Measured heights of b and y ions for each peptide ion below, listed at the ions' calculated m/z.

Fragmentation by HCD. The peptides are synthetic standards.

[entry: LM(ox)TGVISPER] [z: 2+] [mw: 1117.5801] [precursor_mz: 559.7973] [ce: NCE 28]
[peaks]
175.119 50 [y1]; 261.127 420 [b2]; 362.174 80 [b3]; 401.214 100 [y3];
419.196 30 [b4]; 488.246 310 [y4]; 503.255 70 [y9++]; 518.264 80 [b5];
601.330 440 [y5]; 631.348 20 [b6]; 700.399 120 [y6]; 757.420 310 [y7];
858.468 1000 [y8]; 1005.503 30 [y9]

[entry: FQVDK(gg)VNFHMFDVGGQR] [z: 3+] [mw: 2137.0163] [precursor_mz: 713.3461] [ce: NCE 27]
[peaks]
175.119 30 [y1]; 276.134 540 [b2]; 375.203 50 [b3]; 417.220 70 [y4];
490.230 20 [b4]; 516.289 150 [y5]; 523.745 50 [y9++]; 597.280 40 [y10++];
615.307 30 [b9++]; 631.316 70 [y6]; 654.301 100 [y11++]; 680.827 30 [b10++];
703.835 140 [y12++]; 732.367 10 [b5]; 754.361 40 [b11++]; 778.384 160 [y7];
811.875 20 [b12++]; 824.904 210 [y13++]; 831.436 30 [b6]; 882.418 480 [y14++];
909.425 170 [y8]; 931.952 1000 [y15++]; 945.479 20 [b7]; 995.981 40 [y16++];
1046.484 90 [y9]; 1092.547 20 [b8]; 1193.552 40 [y10]; 1307.595 60 [y11];
1406.663 20 [y12]

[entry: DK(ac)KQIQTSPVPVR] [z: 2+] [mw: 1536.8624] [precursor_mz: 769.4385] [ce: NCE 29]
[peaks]
175.119 270 [y1]; 286.140 690 [b2]; 371.240 670 [y3]; 414.235 190 [b3];
542.293 410 [b4]; 567.361 360 [y5]; 626.872 680 [y11++]; 654.393 360 [y6];
655.377 370 [b5]; 711.925 610 [y12++]; 755.441 510 [y7]; 783.436 90 [b6];
883.500 1000 [y8]; 884.484 410 [b7]; 971.516 40 [b8]; 996.584 900 [y9];
1124.642 960 [y10]; 1252.737 230 [y11]

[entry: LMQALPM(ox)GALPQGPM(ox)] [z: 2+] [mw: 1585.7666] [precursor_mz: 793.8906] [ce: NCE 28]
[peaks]
166.053 230 [y1]; 245.132 20 [b2]; 263.106 410 [y2]; 320.127 500 [y3];
373.190 110 [b3]; 444.228 290 [b4]; 448.186 30 [y4]; 545.239 1000 [y5];
557.312 160 [b5]; 654.364 10 [b6]; 658.323 140 [y6]; 786.381 20 [y8];
801.400 20 [b7]; 858.421 20 [b8]; 929.458 110 [b9]; 1030.470 390 [y10];
1042.542 150 [b10]; 1143.554 10 [y11]; 1267.654 30 [b12]; 1324.675 210 [b13]

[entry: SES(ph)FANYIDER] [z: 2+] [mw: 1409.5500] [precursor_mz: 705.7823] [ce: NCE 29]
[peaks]
175.119 200 [y1]; 217.082 280 [b2]; 304.162 640 [y2]; 384.080 100 [b3];
419.188 390 [y3]; 532.273 300 [y4]; 695.336 510 [y5]; 809.379 1000 [y6];
880.416 800 [y7]; 1027.484 320 [y8]; 1194.483 70 [y9]

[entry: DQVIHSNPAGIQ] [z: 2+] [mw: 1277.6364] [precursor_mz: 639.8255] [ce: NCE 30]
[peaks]
147.076 1000 [y1]; 244.093 110 [b2]; 260.160 170 [y2]; 317.182 60 [y3];
343.161 70 [b3]; 397.693 30 [b7++]; 446.220 40 [b8++]; 456.245 20 [b4];
481.738 70 [b9++]; 485.272 140 [y5]; 510.249 140 [b10++]; 566.791 20 [b11++];
593.304 100 [b5]; 680.336 80 [b6]; 794.379 310 [b7]; 823.406 20 [y8];
891.432 40 [b8]; 936.490 30 [y9]; 962.469 160 [b9]; 1019.490 610 [b10];
1132.575 290 [b11]

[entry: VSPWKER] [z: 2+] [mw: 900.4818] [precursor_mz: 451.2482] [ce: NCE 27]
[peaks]
175.119 10 [y1]; 187.108 80 [b2]; 304.162 10 [y2]; 309.672 10 [y4++];
358.198 1000 [y5++]; 401.714 270 [y6++]; 432.257 60 [y3]; 618.336 60 [y4];
715.389 170 [y5]; 802.421 20 [y6]

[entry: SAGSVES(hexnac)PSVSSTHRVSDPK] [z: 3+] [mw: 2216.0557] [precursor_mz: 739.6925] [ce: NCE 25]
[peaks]
159.076 170 [b2]; 216.098 80 [b3]; 244.166 1000 [y2]; 303.130 120 [b4];
402.198 50 [b5]; 531.241 40 [b6]; 698.863 50 [y13++]; 843.918 400 [y14++];
886.427 680 [b16++]; 908.440 730 [y15++]; 957.974 230 [y16++]; 987.456 410 [b18++];
1001.490 90 [y17++]; 1030.000 270 [y18++]